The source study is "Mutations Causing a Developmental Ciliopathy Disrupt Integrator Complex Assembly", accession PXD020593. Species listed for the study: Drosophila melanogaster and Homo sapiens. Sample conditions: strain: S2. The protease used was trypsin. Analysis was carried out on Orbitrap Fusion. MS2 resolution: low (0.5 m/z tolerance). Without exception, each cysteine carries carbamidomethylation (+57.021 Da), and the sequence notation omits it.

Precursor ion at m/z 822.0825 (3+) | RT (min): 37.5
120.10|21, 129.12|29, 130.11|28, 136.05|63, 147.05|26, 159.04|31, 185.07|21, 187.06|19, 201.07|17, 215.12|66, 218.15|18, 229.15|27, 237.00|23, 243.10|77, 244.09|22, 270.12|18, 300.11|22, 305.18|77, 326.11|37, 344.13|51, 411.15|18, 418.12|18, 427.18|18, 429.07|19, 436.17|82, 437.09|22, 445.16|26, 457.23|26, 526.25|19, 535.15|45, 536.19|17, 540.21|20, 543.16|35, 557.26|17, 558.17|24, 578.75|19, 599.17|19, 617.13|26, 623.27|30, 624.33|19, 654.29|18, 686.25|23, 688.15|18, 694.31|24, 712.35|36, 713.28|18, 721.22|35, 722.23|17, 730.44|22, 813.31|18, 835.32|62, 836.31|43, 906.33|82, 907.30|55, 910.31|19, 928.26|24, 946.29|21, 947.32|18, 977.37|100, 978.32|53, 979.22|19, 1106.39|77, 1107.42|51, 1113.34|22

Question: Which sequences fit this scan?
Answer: LETLTTASEIDALEAANWVMSAK
Chance of being right: 0.99
Runners-up: none in contention

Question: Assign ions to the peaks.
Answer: 147.05 = y1, 159.04 = imm. W, 201.07 = y2-NH3, 215.12 = a2, 218.15 = y2, 243.10 = b2, 305.18 = y3, 326.11 = b3-H2O, 344.13 = b3, 418.12 = y4-H2O or y7++, 436.17 = y4, 437.09 = y4 M+1, 457.23 = b4, 535.15 = y5, 536.19 = y5 M+1, 540.21 = b5-H2O, 558.17 = b5, 578.75 = b11-H2O++, 623.27 = b12++, 694.31 = y13-H2O++, 712.35 = b7-H2O, 713.28 = b7-H2O M+1, 721.22 = y6, 722.23 = y6 M+1, 730.44 = b7, 835.32 = y7, 906.33 = y8, 907.30 = y8 M+1, 946.29 = b9, 977.37 = y9, 978.32 = y9 M+1, 1106.39 = y10, 1107.42 = y10 M+1